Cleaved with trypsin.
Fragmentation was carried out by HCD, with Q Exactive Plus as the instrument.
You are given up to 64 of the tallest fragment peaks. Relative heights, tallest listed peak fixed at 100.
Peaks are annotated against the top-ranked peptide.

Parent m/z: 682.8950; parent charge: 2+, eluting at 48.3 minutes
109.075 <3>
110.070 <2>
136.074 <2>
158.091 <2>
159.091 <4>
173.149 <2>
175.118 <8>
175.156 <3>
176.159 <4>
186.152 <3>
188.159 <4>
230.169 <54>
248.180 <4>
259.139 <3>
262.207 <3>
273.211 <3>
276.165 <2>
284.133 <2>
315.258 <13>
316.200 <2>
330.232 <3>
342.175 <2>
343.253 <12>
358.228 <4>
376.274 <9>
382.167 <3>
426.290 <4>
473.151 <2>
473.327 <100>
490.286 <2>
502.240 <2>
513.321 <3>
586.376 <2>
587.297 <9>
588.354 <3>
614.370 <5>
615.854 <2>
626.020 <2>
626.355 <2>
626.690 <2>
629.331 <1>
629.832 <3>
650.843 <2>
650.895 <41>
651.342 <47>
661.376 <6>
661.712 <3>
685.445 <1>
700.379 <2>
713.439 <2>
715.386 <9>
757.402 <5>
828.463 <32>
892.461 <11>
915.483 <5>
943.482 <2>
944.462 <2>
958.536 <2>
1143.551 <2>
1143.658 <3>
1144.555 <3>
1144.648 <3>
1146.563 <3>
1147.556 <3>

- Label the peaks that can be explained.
  376.27 -> y1, 473.33 -> y2, 588.35 -> y3, 343.25 -> b1, 490.29 -> b2, 892.46 -> b6, 958.54 -> y7-CH4SO, 426.29 -> b2-CH4SO, 513.32 -> b3-CH4SO, 614.37 -> b4-CH4SO, 713.44 -> b5-CH4SO, 828.46 -> b6-CH4SO, 315.26 -> a1, 650.90 -> parent-CH4SO^2, 230.17 -> whole tag

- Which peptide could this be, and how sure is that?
  (+229.16)-LM(+15.99)STVDPK(+229.16)
Probability: 0.99

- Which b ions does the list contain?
  b1, b2 and b6.